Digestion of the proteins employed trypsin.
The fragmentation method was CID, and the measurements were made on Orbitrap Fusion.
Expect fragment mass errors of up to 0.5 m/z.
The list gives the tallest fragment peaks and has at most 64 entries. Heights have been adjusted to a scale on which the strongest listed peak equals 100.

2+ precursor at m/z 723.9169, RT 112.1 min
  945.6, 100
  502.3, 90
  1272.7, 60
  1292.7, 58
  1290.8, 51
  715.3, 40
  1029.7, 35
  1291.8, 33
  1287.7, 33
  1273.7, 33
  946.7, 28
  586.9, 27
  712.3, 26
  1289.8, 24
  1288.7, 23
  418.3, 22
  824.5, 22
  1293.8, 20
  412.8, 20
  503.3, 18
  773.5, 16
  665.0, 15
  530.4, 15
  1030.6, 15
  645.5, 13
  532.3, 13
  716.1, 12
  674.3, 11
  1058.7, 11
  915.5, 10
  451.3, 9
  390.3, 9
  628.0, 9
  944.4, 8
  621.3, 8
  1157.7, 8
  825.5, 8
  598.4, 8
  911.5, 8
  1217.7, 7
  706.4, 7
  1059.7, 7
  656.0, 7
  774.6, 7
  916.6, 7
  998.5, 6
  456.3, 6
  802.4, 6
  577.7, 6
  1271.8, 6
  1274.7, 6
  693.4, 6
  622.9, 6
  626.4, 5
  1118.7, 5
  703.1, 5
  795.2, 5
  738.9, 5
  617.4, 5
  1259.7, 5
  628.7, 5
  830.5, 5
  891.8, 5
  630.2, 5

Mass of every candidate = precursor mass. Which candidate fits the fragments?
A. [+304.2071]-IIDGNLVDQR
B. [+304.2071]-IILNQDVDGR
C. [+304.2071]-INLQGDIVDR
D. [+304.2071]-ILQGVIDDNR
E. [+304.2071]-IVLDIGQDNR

Pick C, [+304.2071]-INLQGDIVDR. Matched b and y ions by option: 6 for A, 4 for B, 15 for C, 5 for D and 6 for E.

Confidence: very strong, 99%
Fragment ions: 502.3 y4 | 674.3 y6 | 802.4 y7 | 915.5 y8 | 1029.7 y9 | 418.3 b1 | 532.3 b2 | 645.5 b3 | 773.5 b4 | 830.5 b5 | 945.6 b6 | 1058.7 b7 | 1157.7 b8 | 1272.7 b9 | 390.3 a1 | 715.3 precursor-H2O(2+) | 503.3 y4 M+1 | 774.6 b4 M+1 | 916.6 y8 M+1 | 946.7 b6 M+1 | 1030.6 y9 M+1 | 1059.7 b7 M+1 | 1273.7 b9 M+1